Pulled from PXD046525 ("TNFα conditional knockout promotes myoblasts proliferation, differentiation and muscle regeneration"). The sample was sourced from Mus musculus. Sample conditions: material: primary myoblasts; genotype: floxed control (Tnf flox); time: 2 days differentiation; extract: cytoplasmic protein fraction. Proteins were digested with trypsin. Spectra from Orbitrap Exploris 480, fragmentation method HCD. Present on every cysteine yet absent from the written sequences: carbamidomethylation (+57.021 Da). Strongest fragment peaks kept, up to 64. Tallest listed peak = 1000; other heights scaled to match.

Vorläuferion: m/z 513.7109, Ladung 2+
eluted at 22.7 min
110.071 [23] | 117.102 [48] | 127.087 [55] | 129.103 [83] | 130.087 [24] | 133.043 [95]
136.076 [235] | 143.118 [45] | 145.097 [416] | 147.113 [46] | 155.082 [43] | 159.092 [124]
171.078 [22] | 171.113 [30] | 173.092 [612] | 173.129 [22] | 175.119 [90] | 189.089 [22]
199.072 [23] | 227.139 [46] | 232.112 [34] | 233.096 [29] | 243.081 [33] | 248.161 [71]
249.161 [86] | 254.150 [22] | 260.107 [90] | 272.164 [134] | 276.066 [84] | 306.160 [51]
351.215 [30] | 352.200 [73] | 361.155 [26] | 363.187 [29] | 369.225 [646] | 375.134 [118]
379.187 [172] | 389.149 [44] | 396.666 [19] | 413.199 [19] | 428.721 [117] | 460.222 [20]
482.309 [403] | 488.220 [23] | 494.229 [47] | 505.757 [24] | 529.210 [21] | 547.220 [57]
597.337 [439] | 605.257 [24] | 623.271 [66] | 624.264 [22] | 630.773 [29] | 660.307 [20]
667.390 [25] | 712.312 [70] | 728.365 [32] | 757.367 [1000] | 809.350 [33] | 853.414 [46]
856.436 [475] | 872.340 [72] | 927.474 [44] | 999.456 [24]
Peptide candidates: {"GPCGSFDMR": "90%"}
Calculated monoisotopic mass: 1025.4059 Da; Mass error: +1.3 ppm; Bonds covered: 4 of 8; From protein: ATP-dependent RNA helicase DHX30 (Dhx30, Q99PU8); Protein positions: 1204-1212; Measured neutral mass: 1025.407 Da; Residues the ladder does not order: G1-P2, G4-D7
Interpreted peaks:
133.043 → C(cam) immonium
175.119 → y1
872.340 → y7
712.312 → y6
127.087 → a2
306.160 → y2
155.082 → b2